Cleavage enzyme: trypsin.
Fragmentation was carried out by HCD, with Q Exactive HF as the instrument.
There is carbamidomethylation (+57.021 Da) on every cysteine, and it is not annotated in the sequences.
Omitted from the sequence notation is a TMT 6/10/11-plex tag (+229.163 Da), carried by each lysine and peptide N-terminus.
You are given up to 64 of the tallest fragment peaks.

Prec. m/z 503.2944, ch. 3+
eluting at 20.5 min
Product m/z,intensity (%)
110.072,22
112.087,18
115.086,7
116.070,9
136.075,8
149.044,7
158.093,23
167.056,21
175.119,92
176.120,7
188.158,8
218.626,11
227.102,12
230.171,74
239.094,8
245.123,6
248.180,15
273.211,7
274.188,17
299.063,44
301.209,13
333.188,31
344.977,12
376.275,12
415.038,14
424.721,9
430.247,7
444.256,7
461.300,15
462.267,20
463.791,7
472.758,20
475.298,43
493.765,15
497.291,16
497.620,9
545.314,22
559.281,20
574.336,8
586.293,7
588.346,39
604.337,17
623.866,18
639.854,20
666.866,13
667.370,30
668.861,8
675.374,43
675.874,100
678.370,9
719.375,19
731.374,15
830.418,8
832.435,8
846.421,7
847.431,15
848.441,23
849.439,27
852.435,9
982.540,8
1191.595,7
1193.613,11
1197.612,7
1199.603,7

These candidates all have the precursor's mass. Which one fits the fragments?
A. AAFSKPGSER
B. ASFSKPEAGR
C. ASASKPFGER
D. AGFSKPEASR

Candidate D. Matched b and y ions stand at 4 for A, 4 for B, 4 for C and 8 for D.

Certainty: fairly high
Matched peaks: 175.119 -> y1, 333.188 -> y3, 559.281 -> y5, 604.337 -> y9 2+, 301.209 -> b1, 475.298 -> b5 2+, 588.346 -> b7 2+, 623.866 -> b8 2+, 158.093 -> y1-NH3, 245.123 -> y2-NH3, 273.211 -> a1, 497.291 -> precursor-H2O 3+, 497.620 -> precursor-NH3 3+, 112.087 -> immonium R-NH3, 230.171 -> cleaved tag, 176.120 -> y1 iso1